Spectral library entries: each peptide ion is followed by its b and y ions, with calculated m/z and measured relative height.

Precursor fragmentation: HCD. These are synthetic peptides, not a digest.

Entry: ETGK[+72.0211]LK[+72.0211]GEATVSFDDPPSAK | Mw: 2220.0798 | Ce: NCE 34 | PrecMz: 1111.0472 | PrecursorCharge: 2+
mass;rel_int %;ion
147.113;8;y1
218.150;1;y2
231.098;1;b2
288.119;1;b3
305.182;3;y3
402.235;10;y4
488.235;6;b4
499.287;100;y5
601.319;3;b5
614.314;5;y6
729.341;2;y7
801.435;2;b6
876.410;1;y8
963.442;8;y9
987.499;1;b8
1062.510;3;y10
1163.558;3;y11
1234.595;3;y12
1363.638;2;y13
1420.659;10;y14
1620.775;3;y15
1733.859;2;y16
END

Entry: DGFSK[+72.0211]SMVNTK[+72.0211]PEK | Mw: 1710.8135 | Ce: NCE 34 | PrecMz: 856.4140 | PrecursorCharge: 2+
mass;rel_int %;ion
147.113;12;y1
173.056;2;b2
276.155;8;y2
320.124;16;b3
373.208;100;y3
407.156;8;b4
573.324;21;y4
607.272;2;b5
674.372;12;y5
694.304;4;b6
770.390;2;y12++
788.415;28;y6
887.483;23;y7
924.413;2;b8
1018.524;24;y8
1105.556;67;y9
1305.672;12;y10
1392.704;13;y11
END

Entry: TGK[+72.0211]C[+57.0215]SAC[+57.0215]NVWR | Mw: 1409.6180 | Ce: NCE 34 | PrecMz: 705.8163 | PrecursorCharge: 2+
mass;rel_int %;ion
159.076;9;b2
175.119;46;y1
359.193;100;b3
361.198;55;y2
460.267;11;y3
574.310;25;y4
END

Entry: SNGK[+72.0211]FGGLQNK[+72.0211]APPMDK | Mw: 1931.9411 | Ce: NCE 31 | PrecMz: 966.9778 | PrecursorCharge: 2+
mass;rel_int %;ion
147.113;21;y1
202.082;8;b2
259.104;10;b3
262.140;14;y2
393.180;6;y3
459.220;11;b4
490.233;12;y4
587.286;100;y5
658.323;19;y6
663.310;6;b6
833.415;4;b8
836.412;3;b15++
923.462;31;y16++
1075.517;1;b10
1100.541;1;y9
1213.625;3;y10
1270.646;1;y11
1327.667;11;y12
1346.670;1;b12
1474.736;1;y13
1671.816;1;b15
END